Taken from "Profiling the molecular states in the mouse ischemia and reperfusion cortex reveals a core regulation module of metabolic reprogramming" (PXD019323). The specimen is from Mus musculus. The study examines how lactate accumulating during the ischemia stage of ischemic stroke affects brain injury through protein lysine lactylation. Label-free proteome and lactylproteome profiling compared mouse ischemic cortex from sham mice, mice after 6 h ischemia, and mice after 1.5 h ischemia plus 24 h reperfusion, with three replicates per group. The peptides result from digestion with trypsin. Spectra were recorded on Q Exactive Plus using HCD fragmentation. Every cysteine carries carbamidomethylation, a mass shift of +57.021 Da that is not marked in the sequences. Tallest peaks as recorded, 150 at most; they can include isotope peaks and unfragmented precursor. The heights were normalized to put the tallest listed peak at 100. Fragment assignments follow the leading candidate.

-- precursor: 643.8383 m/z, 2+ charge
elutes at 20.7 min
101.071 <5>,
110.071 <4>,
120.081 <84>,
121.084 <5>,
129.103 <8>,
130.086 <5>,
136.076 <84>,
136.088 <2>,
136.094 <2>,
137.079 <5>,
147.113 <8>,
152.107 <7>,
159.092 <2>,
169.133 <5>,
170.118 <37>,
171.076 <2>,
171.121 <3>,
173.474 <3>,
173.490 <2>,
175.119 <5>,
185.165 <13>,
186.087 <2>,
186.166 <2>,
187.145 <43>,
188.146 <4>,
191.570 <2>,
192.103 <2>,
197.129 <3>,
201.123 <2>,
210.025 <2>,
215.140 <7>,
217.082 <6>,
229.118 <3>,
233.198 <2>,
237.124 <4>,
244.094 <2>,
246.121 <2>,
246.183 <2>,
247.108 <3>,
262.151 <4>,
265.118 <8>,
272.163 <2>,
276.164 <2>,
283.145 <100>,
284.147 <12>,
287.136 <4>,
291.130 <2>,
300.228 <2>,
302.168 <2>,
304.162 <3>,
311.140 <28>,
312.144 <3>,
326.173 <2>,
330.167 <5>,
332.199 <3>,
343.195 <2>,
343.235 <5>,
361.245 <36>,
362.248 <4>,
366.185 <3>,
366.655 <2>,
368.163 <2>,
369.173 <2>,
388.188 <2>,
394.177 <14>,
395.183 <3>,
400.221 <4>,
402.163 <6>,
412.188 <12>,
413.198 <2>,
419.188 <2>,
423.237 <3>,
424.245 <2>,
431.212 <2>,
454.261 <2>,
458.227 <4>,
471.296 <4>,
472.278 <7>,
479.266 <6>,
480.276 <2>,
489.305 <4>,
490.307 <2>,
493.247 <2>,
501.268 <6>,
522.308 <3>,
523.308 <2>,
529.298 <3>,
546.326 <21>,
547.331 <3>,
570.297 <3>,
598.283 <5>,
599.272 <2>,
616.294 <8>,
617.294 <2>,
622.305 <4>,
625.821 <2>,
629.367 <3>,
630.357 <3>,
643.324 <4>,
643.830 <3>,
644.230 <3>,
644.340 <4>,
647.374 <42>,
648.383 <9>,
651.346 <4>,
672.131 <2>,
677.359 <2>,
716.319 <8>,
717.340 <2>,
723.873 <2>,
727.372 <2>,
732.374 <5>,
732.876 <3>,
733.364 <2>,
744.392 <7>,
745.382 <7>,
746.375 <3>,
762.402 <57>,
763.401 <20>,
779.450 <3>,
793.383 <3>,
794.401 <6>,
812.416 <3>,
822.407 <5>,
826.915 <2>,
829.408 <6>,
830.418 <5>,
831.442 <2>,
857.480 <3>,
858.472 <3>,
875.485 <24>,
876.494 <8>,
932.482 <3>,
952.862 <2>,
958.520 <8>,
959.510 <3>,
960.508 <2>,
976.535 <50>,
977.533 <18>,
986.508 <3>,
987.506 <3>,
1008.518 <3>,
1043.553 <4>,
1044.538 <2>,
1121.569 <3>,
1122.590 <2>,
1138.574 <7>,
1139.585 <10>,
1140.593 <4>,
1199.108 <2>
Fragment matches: y1+ +K at 147.113; y2+ +K[+86.0368] at 361.245; y3+ +Q at 489.305; y4+ +G at 546.326; y5+ +T at 647.374; y6+ +D at 762.402; y7+ +I at 875.485; y8+ +T at 976.535; y9++ +Y at 570.297; b2+ +FY at 311.140; b3+ +T at 412.188; y1-H2O+ at 129.103; y1-NH3+ at 130.086; y2-H2O+ at 343.235; y3-H2O+ at 471.296; y3-NH3+ at 472.278; y4-NH3+ at 529.298; y5-H2O+ at 629.367; y6-H2O+ at 744.392; y7-H2O+ at 857.480; y8-H2O+ at 958.520; y8-NH3+ at 959.510; b3-H2O+ at 394.177; a2+ at 283.145; internal-GQ at 186.087; internal-TI-CO at 187.145; internal-TI-H2O at 197.129; internal-ID-CO at 201.123; internal-TI at 215.140; internal-DT at 217.082; internal-ID at 229.118; internal-YT-CO at 237.124; internal-YT-H2O at 247.108; internal-YT at 265.118; internal-TGQ at 287.136; internal-TID at 330.167; internal-GQK[+86.0368] at 400.221; internal-DTGQ at 402.163; internal-TIDT at 431.212; internal-TGQK[+86.0368] at 501.268; Q immonium at 101.071; F immonium at 120.081; Y immonium at 136.076; F immonium isotope at 121.084; Y immonium isotope at 137.079; internal-TI-CO isotope at 188.146; a2+ isotope at 284.147; b2+ isotope at 312.144; y2+ isotope at 362.248; b3-H2O+ isotope at 395.183; y3+ isotope at 490.307; y4+ isotope at 547.331; y5+ isotope at 648.383; y6+ isotope at 763.401; y7+ isotope at 876.494; y8-NH3+ isotope at 960.508; y8+ isotope at 977.533
Top candidate: FYTIDTGQK[+86.0368]K (prob. 90%)
Modified residues: hydroxyisobutyrylation on K9 | Molecular formula: C59H91N13O19 | Monoisotopic mass: 1285.6554 Da | Mass error: +5.1 ppm | Intensity explained: 72% | Bond coverage: 9 of 9 | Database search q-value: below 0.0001 | Measured neutral mass: 1285.662 Da